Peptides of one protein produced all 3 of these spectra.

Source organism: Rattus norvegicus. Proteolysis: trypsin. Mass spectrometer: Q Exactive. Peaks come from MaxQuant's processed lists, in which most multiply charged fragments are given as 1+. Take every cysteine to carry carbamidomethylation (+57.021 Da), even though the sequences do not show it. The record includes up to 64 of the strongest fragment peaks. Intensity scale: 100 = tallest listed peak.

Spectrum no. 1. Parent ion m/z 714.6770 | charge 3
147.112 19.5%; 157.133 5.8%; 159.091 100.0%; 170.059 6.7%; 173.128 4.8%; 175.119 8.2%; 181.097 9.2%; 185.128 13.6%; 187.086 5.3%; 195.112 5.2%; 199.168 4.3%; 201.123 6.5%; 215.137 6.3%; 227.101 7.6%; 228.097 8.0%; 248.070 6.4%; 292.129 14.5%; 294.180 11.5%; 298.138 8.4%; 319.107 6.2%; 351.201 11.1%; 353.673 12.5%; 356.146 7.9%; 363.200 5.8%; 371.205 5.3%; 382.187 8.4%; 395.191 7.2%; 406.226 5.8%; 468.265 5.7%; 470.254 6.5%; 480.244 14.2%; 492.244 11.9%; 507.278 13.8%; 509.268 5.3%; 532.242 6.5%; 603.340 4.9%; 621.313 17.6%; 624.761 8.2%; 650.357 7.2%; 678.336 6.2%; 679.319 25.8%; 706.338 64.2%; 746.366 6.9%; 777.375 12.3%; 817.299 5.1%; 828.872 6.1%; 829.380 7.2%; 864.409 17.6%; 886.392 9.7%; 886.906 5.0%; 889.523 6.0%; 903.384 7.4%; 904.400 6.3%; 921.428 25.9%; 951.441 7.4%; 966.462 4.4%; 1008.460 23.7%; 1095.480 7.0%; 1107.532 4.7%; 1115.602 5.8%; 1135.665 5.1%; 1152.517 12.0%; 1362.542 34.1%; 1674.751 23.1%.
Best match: IAWPPPAEQGSSGSAPEEGFK (very high)
Ion assignments: {"147.11": "y1", "294.18": "y2", "351.20": "y3", "480.24": "y4", "706.34": "y6", "353.67": "y6^2+", "777.38": "y7", "864.41": "y8", "921.43": "y9", "1008.46": "y10", "1152.52": "y12", "1674.75": "y17", "185.13": "b2", "371.21": "b3", "904.40": "y9-NH3", "828.87": "y17-H2O^2+", "157.13": "a2", "195.11": "internal PP", "227.10": "internal PE", "298.14": "internal PAE", "356.15": "internal PEE", "363.20": "internal PPPA", "395.19": "internal PPAE", "492.24": "internal PPPAE", "159.09": "W immonium", "829.38": "y17-H2O^2+ M+1"}

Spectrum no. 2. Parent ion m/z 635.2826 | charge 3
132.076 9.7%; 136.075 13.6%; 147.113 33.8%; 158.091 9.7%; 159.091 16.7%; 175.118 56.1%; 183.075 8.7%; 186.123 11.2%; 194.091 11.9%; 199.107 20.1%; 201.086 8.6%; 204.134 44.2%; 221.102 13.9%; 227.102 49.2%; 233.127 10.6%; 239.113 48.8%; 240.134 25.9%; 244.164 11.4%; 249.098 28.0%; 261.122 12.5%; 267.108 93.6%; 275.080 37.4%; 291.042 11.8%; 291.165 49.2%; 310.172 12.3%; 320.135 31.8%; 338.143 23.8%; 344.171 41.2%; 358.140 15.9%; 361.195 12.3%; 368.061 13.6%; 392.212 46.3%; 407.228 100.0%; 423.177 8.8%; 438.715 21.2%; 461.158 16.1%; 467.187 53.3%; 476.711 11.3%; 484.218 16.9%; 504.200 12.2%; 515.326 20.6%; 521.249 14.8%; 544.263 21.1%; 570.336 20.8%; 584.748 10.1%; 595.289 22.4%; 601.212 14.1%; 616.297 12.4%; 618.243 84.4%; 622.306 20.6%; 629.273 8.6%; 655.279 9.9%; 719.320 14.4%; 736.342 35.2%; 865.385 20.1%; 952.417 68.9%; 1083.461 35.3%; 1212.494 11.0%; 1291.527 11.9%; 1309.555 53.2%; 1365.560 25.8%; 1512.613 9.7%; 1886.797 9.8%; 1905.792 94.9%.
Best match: HEAEKPEMSENTETSGK (very high)
Ion assignments: {"147.11": "y1", "204.13": "y2", "291.17": "y3", "392.21": "y4", "521.25": "y5", "622.31": "y6", "736.34": "y7", "865.39": "y8", "1083.46": "y10", "1212.49": "y11", "1309.56": "y12", "655.28": "y12^2+", "719.32": "y13^2+", "267.11": "b2", "338.14": "b3", "467.19": "b4", "595.29": "b5", "952.42": "b8", "476.71": "b8^2+", "584.75": "b10^2+", "1512.61": "b13", "186.12": "y2-H2O", "1291.53": "y12-H2O", "249.10": "b2-H2O", "320.14": "b3-H2O", "1365.56": "b12-H2O", "239.11": "a2", "629.27": "p-H2O^3+", "183.08": "internal EA-H2O", "199.11": "internal PE-CO", "201.09": "internal EA", "227.10": "internal PE", "358.14": "internal PEM"}

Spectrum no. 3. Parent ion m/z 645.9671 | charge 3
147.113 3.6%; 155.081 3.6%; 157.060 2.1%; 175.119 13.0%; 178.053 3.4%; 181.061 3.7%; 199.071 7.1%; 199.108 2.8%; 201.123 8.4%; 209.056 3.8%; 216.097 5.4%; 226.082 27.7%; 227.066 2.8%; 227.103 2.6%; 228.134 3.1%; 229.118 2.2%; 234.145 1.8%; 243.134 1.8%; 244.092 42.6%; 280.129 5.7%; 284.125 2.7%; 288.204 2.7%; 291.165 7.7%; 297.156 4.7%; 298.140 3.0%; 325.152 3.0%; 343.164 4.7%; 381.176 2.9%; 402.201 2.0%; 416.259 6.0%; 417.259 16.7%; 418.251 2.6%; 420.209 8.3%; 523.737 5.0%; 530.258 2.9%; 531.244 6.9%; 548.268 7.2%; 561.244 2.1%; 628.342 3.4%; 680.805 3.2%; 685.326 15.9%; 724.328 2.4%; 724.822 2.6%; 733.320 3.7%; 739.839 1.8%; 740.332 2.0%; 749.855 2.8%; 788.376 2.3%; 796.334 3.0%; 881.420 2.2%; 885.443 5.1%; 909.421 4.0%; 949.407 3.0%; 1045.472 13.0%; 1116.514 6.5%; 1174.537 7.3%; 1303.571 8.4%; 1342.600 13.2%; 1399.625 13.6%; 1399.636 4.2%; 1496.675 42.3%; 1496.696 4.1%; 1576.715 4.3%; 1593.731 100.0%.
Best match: ENVPPGPEACSIHQEGSK (very high)
Ion assignments: {"147.11": "y1", "234.15": "y2", "291.17": "y3", "420.21": "y4", "548.27": "y5", "685.33": "y6", "885.44": "y8", "1045.47": "y9", "1116.51": "y10", "1342.60": "y12", "1399.63": "y13", "1496.68": "y14", "1593.73": "y15", "244.09": "b2", "343.16": "b3", "402.20": "y4-H2O", "530.26": "y5-H2O", "531.24": "y5-NH3", "739.84": "y14-H2O^2+", "740.33": "y14-NH3^2+", "1576.72": "y15-NH3", "226.08": "b2-H2O", "227.07": "b2-NH3", "325.15": "b3-H2O", "216.10": "a2", "155.08": "internal PG", "199.11": "internal PE-CO", "201.12": "internal SI", "227.10": "internal PE", "280.13": "internal PEA-H2O", "284.13": "internal GPE", "298.14": "internal PEA", "381.18": "internal PGPE"}

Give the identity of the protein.
LIM domain and actin-binding protein 1 (Lima1, F1LR10).

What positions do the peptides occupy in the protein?
HEAEKPEMSENTETSGK (170-186), ENVPPGPEACSIHQEGSK (305-322), IAWPPPAEQGSSGSAPEEGFK (529-549).

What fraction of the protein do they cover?
The protein has 755 residues and they cover 56 of them (7%).